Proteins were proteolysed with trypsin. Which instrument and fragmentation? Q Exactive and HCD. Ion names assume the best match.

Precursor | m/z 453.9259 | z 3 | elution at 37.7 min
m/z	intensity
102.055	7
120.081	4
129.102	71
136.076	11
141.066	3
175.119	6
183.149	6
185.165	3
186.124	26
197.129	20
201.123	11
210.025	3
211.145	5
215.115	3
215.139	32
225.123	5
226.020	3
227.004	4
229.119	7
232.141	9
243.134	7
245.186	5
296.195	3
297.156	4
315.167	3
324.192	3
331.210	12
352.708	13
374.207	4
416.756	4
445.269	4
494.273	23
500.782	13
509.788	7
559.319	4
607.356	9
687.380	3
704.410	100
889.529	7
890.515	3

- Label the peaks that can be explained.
  175.119: y1 +R
232.141: y2 +G
331.210: y3 +V
494.273: y4 +Y
607.356: y5 +L
704.410: y6 +P
352.708: y6^2
416.756: y7^2 +K
889.529: y8 +G
445.269: y8^2
509.788: y9^2 +E
559.319: y10^2 +V
243.134: b2 +EL
215.115: y2-NH3
687.380: y6-NH3
500.782: y9-H2O^2
225.123: b2-H2O
324.192: b3-H2O
102.055: a1
215.139: a2
183.149: int(PL-CO)
186.124: int(GK)
201.123: int(VE-CO)
211.145: int(PL)
229.119: int(VE)
297.156: int(EGK-H2O)
315.167: int(EGK)
374.207: int(PLY)
136.076: immonium Y

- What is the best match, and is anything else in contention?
  ELVEGKPLYVGR
Match confidence: 0.99
Other contenders: none in contention